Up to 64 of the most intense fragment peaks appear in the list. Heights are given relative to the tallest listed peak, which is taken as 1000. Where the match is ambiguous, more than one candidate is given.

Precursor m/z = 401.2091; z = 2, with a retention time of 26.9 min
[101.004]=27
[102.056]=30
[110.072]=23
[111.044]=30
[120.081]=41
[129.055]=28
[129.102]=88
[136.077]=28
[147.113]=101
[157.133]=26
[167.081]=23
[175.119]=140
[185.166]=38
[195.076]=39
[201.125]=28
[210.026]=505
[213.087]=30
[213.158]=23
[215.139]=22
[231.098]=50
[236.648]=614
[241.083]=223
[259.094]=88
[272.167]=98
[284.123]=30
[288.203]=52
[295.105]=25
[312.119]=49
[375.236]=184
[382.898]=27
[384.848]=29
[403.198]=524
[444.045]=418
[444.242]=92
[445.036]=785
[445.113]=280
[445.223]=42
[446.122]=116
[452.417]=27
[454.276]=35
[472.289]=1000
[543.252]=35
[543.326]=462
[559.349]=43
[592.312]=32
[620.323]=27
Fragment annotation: y1 (175.119); y2 (288.203); y3 (375.236); y4 (472.289); y4++ (236.648); y5 (543.326); y5++ (272.167); b2 (259.094); y4-H2O (454.276); b2-H2O (241.083); b3-H2O (312.119); a1 (102.056); a2 (231.098); int(SL) (201.125)
Proposed sequence: EEAPSLR
Certainty: 0.99
Modifications: none; Molecular formula: C33H56N10O13; Backbone bonds with an ion: 5 of 6; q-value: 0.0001; Species: Homo sapiens; Order not fixed by the main ion series: none

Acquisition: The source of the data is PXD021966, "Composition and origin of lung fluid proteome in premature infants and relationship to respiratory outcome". Species sampled: Homo sapiens. Recorded for this sample: material: tracheal aspirate; clinical group: intubated premature infant with lung injury. Protein cleavage by trypsin. Fragmentation by HCD; spectra measured on Q Exactive.